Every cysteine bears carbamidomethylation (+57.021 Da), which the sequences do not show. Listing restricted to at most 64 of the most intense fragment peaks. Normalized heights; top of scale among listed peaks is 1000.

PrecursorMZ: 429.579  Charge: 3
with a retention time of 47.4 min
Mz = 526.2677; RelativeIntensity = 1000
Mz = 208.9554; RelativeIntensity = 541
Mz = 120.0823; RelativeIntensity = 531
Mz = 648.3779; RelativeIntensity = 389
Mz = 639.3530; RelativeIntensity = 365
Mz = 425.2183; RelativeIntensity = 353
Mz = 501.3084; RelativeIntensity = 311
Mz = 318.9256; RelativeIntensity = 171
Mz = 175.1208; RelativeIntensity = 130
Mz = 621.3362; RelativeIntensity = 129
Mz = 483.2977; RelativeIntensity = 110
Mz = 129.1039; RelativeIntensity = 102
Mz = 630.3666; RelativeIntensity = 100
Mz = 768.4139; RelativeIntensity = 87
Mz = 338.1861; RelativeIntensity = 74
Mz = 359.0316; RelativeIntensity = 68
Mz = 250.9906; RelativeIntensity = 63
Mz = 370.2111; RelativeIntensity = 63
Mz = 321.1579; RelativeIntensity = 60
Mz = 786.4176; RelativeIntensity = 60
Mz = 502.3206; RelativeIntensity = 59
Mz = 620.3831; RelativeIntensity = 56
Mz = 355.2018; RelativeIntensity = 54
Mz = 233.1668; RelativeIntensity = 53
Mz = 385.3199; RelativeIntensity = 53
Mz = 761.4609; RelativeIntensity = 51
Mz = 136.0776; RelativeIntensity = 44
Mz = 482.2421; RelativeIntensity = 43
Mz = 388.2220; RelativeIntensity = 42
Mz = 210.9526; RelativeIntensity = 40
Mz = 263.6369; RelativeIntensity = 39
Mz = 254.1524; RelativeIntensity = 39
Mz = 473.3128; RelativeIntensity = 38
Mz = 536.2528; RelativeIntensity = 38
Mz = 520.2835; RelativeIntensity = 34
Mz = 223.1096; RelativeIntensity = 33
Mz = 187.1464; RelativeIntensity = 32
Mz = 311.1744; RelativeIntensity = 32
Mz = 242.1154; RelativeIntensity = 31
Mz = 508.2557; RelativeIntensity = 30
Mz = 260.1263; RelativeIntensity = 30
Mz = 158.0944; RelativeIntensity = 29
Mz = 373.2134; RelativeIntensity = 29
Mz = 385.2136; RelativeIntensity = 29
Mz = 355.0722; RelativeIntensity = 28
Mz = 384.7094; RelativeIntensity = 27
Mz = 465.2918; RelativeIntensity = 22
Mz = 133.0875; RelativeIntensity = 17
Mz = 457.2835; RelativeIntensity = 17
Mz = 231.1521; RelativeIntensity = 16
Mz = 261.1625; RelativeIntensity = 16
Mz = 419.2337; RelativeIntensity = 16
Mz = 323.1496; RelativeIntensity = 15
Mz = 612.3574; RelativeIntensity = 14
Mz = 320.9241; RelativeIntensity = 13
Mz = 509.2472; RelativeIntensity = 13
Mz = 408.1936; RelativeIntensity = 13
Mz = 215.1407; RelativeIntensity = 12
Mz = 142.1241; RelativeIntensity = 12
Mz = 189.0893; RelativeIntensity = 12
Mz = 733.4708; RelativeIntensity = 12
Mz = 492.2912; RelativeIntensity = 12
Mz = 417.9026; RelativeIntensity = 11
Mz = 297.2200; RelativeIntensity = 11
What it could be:
#1 KTGTLFLTSYR [almost certain, 99%]
PTMs: none
Formula: C59H95N15O17
Monoisotopic mass: 1285.7030 Da
Matched intensity: 74%
Protein match: Postacrosomal sheath WW domain-binding protein (WBP2NL, Q6ICG8)
Organism: Homo sapiens
Residues the ladder does not order: K1-T4
Peak assignments: 175.1208 y1; 338.1861 y2; 425.2183 y3; 526.2677 y4; 263.6369 y4++; 639.3530 y5; 786.4176 y6; 388.2220 b4; 501.3084 b5; 648.3779 b6; 761.4609 b7; 158.0944 y1-NH3; 321.1579 y2-NH3; 408.1936 y3-NH3; 508.2557 y4-H2O; 621.3362 y5-H2O; 311.1744 y5-H2O++; 768.4139 y6-H2O; 384.7094 y6-H2O++; 520.2835 y9-H2O++; 370.2111 b4-H2O; 483.2977 b5-H2O; 630.3666 b6-H2O; 473.3128 a5; 620.3831 a6; 733.4708 a7; 187.1464 int(TL-CO); 189.0893 int(TS); 215.1407 int(TL); 233.1668 int(LF-CO); 242.1154 int(TGT-H2O); 260.1263 int(TGT); 261.1625 int(LF); 373.2134 int(TGTL); 419.2337 int(GTLF); 120.0823 imm. F; 136.0776 imm. Y

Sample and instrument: Sample organism: Homo sapiens. The peptides result from digestion with trypsin. The technique used to fragment the peptides was HCD.